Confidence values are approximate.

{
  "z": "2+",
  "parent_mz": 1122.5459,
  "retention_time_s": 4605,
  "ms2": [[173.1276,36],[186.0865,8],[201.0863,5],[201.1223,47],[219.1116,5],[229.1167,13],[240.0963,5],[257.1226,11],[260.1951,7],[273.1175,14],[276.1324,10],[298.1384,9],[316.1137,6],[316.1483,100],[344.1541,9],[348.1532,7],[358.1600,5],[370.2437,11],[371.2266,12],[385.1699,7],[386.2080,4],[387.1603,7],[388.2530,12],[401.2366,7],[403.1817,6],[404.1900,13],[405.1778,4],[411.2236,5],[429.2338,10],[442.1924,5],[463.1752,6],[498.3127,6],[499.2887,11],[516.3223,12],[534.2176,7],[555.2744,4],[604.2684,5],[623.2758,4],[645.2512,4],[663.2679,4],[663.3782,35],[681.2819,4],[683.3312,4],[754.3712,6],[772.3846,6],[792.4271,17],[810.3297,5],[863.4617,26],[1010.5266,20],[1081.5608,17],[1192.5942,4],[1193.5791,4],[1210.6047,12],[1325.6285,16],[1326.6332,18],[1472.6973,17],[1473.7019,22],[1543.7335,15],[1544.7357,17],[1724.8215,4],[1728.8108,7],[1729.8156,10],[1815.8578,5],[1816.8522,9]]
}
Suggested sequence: SLDLSGQAFDEAFAEFQQLK
Conf.: secure, 99%
PTMs: none | Chemical formula: C101H150N24O34 | Calculated mass: 2243.0746 Da | Precursor error: +1.2 ppm | Share of listed intensity explained: 87% | Cleavages seen: 15 of 19 | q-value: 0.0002
Fragment assignments:
a2	173.1276
internal-GQ	186.0865
internal-EA	201.0863
b2	201.1223
internal-AF	219.1116
internal-LD	229.1167
internal-QQ	257.1226
y2	260.1951
internal-SGQ	273.1175
internal-FQ	276.1324
b3-H2O	298.1384
internal-DEA	316.1137
b3	316.1483
internal-SGQA	344.1541
internal-EAF	348.1532
y3-H2O	370.2437
y3-NH3	371.2266
y3	388.2530
a4	401.2366
internal-FQQ	404.1900
internal-EFQ	405.1778
b4-H2O	411.2236
b4	429.2338
y4-NH3	499.2887
b6-H2O	555.2744
y5	663.3782
b7-H2O	683.3312
b8-H2O	754.3712
b8	772.3846
y6	792.4271
y7	863.4617
y8	1010.5266
y9	1081.5608
y10-H2O	1192.5942
y10-NH3	1193.5791
y10	1210.6047
y11	1325.6285
y11 isotope	1326.6332
y12	1472.6973
y12 isotope	1473.7019
y13	1543.7335
y13 isotope	1544.7357
y15	1728.8108
y15 isotope	1729.8156
y16	1815.8578
y16 isotope	1816.8522

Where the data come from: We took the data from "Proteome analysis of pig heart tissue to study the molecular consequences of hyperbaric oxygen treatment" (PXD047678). Organism: Sus scrofa domesticus. The sample: material: heart tissue (left ventricle); treatment: control (normobaric ventilation); extract: Triton X-100 insoluble pellet (myofilaments). Digestion of the proteins employed trypsin. The fragmentation method was HCD, and the measurements were made on Q Exactive.